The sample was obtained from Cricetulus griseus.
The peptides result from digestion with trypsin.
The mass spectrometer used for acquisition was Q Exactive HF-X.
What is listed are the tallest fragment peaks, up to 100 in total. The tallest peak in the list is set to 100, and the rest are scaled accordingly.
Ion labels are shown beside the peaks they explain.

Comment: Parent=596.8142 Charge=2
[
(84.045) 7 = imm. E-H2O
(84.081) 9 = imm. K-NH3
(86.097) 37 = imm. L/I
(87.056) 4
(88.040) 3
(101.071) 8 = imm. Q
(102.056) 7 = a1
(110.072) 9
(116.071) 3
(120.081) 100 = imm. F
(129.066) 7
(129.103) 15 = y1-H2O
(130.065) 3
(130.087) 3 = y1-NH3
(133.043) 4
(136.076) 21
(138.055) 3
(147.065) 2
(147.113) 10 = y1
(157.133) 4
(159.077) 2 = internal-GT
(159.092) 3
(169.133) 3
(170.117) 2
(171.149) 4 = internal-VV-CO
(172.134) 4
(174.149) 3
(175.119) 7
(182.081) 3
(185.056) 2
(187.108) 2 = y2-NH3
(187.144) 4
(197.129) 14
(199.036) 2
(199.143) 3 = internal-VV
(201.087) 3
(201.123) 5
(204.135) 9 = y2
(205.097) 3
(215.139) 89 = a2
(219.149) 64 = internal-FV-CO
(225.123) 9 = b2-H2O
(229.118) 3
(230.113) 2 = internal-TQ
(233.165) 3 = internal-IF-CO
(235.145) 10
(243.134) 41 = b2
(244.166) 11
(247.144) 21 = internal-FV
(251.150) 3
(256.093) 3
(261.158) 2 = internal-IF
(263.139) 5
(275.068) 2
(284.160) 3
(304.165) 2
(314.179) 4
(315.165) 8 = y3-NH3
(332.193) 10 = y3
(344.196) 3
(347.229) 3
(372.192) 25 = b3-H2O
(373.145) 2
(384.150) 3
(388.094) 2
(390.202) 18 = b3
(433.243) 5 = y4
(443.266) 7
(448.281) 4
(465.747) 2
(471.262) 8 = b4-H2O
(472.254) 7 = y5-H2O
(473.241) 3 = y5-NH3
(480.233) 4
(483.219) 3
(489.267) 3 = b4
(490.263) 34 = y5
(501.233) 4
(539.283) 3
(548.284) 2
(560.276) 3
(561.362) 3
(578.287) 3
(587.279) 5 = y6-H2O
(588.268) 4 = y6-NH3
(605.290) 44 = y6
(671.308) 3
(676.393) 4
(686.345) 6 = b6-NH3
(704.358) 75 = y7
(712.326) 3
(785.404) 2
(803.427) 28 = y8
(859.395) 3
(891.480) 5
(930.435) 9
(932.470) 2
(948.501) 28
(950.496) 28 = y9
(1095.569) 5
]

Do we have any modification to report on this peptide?
Yes. What should be reported: deamidation on N6.

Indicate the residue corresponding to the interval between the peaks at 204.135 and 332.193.
For a gap of 128.058, the match is glutamine (Q), with residue mass 128.059.

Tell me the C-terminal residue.
Lysine [K].

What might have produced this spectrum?
EIFVVN[Deamidated]GTQGK
Confidence in the match: 99%

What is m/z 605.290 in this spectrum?
For m/z 605.290, the assignment is y6: the last 6 residues (NGTQGK), charge 1+.

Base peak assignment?
m/z 120.081 is assigned as imm. F, that is, the immonium ion of phenylalanine.